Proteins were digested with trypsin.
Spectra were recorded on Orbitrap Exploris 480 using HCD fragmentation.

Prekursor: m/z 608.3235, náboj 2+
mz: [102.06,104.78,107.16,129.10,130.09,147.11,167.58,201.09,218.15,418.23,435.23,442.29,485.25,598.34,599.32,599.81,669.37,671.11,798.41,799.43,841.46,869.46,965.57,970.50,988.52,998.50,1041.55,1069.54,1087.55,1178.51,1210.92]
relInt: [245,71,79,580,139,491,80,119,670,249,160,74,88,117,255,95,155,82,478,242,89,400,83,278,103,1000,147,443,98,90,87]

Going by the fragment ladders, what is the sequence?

Precursor m/z = 608.3235, charge = 2+, neutral mass = 1214.632 Da.

Stepping through the y ions from the C-terminus, beginning from water plus a proton (19.018):
y1 147.11: +128.09 = K
y2 218.15: +71.04 = A
y4 418.23: +200.08 = a gap (could be A + E, or C + P, in either order)
MH+ - last y ion: 797.41 = a gap (residues unknown)

Take a proton (1.007) as the start and read the b series from the N-terminus:
b ion 485.25: +484.24 = a gap (residues unknown)
b ion 598.34: +113.09 = L/I
b ion 669.37: +71.03 = A
b ion 798.41: +129.04 = E
b ion 869.46: +71.05 = A
b ion 998.50: +129.04 = E
b ion 1069.54: +71.04 = A
Remaining mass between the last b ion and MH+ - H2O: 128.09 = K

From these steps alone: [484.24 Da]LAEAEAK. Leu and Ile weigh the same, so both are written L.

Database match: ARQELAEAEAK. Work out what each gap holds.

Gap 484.24 -> ARQE (484.239)
Whole peptide: calculated 1214.626 Da, measured 1214.632.

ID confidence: firm, 99%
Peak labels: 102.06 [immonium E]; 129.10 [y1-H2O]; 130.09 [y1-NH3]; 147.11 [y1]; 201.09 [internal AE]; 218.15 [y2]; 418.23 [y4]; 435.23 [b8 2+]; 485.25 [b4]; 598.34 [b5]; 599.32 [p-H2O 2+]; 599.81 [p-NH3 2+]; 669.37 [b6]; 798.41 [b7]; 841.46 [a8]; 869.46 [b8]; 970.50 [y9-H2O]; 998.50 [b9]; 1041.55 [a10]; 1069.54 [b10]